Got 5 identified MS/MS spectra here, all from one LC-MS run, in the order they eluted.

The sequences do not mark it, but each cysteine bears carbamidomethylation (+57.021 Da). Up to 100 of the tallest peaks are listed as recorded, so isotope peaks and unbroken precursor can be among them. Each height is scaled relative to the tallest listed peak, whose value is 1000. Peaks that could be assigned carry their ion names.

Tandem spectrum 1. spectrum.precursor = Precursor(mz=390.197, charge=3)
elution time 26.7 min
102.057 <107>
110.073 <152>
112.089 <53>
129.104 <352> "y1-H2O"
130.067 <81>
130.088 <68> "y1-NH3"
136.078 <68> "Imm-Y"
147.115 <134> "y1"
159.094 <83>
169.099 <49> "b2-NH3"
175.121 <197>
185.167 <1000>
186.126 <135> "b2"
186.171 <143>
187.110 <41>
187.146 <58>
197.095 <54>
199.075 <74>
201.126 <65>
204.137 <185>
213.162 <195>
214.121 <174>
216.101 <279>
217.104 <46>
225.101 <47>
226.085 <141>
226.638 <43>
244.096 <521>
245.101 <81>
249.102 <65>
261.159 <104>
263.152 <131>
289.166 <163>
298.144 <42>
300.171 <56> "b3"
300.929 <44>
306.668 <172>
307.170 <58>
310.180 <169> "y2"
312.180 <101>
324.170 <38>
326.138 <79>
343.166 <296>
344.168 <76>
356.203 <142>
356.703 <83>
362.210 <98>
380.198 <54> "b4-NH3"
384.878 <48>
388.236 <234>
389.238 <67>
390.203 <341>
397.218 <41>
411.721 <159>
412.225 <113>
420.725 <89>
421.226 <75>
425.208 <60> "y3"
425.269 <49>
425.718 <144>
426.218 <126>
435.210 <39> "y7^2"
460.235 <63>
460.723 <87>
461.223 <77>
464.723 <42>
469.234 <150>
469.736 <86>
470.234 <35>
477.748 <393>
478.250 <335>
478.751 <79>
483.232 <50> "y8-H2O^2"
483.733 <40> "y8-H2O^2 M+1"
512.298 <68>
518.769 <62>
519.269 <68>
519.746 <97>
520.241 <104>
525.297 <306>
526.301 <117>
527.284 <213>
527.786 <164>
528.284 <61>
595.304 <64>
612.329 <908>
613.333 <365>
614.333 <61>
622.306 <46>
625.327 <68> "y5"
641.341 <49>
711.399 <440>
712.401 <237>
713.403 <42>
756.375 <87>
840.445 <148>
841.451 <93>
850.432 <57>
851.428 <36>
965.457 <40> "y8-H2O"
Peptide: GKNPM(ox)SLDYK
Confidence in the match: probable, 90%
Matched intensity: 10% | Organism: Carnobacterium maltaromaticum | Residues whose order the peaks leave open: G1-K2, P4-M5, S6-L7
Likely interfering peptide: IVNEVSHVNR (3+, m/z 389.55): 175.121 (y1); 213.162 (b2); 289.166 (y2); 388.236 (y3); 525.297 (y4); 612.329 (y5); 711.399 (y6); 840.445 (y7)

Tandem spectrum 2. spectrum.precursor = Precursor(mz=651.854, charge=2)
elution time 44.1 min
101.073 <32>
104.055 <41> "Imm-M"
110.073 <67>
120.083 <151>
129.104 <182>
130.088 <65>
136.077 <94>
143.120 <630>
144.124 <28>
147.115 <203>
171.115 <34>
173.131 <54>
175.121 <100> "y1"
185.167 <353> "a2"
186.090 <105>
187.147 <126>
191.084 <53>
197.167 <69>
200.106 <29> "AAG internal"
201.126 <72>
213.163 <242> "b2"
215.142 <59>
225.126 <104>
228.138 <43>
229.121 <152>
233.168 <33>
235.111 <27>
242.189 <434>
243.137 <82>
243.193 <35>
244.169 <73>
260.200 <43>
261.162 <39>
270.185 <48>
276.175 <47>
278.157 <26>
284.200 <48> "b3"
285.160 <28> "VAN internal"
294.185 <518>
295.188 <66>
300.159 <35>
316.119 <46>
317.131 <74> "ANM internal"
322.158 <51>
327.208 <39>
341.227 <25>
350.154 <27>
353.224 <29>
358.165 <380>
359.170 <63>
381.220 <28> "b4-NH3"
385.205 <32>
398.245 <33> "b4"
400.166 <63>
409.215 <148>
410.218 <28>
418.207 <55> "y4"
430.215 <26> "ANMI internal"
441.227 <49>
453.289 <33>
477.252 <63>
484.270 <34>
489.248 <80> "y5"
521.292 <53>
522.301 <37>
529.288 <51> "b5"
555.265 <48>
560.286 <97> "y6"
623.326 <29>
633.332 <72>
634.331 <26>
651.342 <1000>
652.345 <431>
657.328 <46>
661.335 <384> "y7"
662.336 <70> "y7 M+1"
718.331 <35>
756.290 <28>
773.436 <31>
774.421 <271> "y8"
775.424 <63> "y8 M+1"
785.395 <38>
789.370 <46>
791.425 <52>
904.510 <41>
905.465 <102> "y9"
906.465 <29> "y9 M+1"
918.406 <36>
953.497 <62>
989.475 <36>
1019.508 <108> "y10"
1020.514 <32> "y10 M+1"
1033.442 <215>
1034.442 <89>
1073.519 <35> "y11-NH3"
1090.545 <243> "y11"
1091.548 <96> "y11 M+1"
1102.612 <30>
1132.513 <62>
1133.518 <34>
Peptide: LVANMITAAGADR
Confidence in the match: confident, 99%
Matched intensity: 27% | Residues whose order the peaks leave open: L1-V2, G10-D12

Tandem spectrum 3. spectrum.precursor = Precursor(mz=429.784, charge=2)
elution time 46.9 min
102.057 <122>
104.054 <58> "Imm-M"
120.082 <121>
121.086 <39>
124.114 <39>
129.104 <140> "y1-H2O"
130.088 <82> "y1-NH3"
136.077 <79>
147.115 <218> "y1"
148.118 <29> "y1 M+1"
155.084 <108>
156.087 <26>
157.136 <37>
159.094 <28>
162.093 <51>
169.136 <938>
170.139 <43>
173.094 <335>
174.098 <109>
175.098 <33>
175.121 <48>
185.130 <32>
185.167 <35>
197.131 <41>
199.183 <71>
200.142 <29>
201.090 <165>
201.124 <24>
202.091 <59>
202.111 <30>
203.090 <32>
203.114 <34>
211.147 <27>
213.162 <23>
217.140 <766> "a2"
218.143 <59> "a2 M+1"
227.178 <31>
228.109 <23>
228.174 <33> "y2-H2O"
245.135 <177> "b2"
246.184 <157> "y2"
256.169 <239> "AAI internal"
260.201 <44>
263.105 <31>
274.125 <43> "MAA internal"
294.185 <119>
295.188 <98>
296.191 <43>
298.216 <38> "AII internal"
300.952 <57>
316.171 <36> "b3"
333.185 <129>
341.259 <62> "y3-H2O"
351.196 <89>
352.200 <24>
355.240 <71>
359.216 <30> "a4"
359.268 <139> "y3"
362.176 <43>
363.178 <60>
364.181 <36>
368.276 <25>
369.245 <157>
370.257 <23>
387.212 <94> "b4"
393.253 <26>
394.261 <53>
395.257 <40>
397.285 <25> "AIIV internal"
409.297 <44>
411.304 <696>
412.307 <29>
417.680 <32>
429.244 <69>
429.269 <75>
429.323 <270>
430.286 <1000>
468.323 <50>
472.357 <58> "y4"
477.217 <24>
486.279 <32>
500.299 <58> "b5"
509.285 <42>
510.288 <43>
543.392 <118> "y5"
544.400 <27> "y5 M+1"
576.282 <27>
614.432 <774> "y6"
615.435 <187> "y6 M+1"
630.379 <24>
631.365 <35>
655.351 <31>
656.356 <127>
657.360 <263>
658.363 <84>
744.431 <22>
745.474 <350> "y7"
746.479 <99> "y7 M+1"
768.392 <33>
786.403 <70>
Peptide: LMAAIIVK
Confidence in the match: confident, 99%
Matched intensity: 37% | Organism: Carnobacterium maltaromaticum | Residues whose order the peaks leave open: none

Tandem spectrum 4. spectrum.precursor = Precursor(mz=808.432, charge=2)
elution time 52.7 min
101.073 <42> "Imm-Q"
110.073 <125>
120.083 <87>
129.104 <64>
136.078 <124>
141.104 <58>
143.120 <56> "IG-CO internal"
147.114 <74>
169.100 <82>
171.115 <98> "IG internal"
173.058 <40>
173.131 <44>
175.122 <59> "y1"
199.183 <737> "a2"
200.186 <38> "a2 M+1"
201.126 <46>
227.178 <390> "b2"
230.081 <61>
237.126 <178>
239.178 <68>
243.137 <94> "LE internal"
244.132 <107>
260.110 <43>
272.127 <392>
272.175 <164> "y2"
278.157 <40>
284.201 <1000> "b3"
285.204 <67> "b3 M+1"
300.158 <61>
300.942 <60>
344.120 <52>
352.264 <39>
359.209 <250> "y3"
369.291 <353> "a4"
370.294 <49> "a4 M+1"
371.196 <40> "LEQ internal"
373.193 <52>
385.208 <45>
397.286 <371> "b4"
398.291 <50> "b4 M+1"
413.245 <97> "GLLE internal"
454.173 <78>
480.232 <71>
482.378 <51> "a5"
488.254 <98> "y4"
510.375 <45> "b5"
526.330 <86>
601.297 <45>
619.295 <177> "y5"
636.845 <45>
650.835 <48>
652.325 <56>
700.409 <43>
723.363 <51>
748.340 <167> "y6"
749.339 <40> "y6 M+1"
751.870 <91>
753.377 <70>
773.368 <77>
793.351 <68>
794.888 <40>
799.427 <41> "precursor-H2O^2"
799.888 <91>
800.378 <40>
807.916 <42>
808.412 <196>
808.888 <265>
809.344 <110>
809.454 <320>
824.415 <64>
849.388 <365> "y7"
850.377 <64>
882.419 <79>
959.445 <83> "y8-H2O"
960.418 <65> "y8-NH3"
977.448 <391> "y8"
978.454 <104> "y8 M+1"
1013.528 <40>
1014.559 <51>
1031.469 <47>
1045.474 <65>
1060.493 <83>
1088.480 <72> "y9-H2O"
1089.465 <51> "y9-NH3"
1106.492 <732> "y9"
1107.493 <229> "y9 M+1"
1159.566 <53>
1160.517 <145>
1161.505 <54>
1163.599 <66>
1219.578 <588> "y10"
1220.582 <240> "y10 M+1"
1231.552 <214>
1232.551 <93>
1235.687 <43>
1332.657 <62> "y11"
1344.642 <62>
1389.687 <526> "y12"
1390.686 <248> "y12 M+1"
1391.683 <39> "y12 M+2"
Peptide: IIGLLEQTEMESPR
Confidence in the match: confident, 99%
Matched intensity: 62% | Organism: Carnobacterium maltaromaticum | Residues whose order the peaks leave open: none
Likely interfering peptide: DGVIADYETTAAMMK (2+, m/z 808.38): 147.114 (y1); 173.058 (b2); 272.127 (b3); 278.157 (y2); 652.325 (y6); 753.377 (y7); 882.419 (y8); 1160.517 (y10); 1231.552 (y11); 1344.642 (y12)

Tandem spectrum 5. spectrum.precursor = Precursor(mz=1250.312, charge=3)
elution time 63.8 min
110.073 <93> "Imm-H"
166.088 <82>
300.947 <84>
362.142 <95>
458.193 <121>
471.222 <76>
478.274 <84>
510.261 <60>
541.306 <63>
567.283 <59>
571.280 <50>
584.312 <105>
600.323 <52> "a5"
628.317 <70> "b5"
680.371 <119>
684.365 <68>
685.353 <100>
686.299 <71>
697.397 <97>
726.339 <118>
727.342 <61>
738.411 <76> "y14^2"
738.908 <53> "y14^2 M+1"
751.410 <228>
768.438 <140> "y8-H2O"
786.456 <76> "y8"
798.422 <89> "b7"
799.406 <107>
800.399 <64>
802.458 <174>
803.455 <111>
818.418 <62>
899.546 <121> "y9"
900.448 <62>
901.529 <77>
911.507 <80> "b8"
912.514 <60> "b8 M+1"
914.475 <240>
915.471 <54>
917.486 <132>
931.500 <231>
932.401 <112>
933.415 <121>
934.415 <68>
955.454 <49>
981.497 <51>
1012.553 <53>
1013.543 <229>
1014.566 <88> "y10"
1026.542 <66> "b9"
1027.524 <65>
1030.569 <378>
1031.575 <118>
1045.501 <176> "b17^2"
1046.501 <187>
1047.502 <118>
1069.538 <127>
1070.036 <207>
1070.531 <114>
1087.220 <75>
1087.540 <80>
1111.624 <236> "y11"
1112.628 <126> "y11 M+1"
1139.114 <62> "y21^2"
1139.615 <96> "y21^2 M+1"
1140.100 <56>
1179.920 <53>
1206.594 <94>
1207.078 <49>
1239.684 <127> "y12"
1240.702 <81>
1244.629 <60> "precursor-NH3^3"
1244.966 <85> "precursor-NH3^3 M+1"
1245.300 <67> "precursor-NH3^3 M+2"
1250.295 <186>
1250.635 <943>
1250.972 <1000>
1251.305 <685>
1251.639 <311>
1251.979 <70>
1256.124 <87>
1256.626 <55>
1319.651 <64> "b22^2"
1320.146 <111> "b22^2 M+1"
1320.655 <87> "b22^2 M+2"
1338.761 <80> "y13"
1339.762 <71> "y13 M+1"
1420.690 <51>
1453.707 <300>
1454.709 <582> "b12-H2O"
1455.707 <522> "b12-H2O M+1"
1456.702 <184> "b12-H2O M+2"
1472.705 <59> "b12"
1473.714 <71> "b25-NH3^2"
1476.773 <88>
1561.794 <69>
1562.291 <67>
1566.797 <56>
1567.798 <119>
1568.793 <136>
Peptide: LVYDHGLLDEWMPDEIYALHVQPDLPVGTIGSR
Confidence in the match: probable, 90%
Matched intensity: 29% | Organism: Carnobacterium maltaromaticum | Residues whose order the peaks leave open: L1-H5, G6-L7, E10-M12, P13-Y17, A18-L19, P26-R33

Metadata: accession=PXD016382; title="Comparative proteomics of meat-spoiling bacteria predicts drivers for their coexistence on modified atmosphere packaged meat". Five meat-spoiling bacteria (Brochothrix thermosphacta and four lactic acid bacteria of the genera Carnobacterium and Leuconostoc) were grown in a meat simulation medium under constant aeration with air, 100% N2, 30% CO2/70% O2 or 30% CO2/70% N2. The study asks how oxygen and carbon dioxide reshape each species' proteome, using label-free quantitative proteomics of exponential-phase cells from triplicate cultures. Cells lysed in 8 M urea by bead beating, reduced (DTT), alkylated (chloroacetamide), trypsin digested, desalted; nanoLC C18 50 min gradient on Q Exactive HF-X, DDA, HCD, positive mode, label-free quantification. Recorded for this sample: material: bacterial cells; medium: meat simulation medium; time: exponential growth phase. Digestion: trypsin. Peptides were fragmented with HCD and the spectra were recorded on Q Exactive HF-X.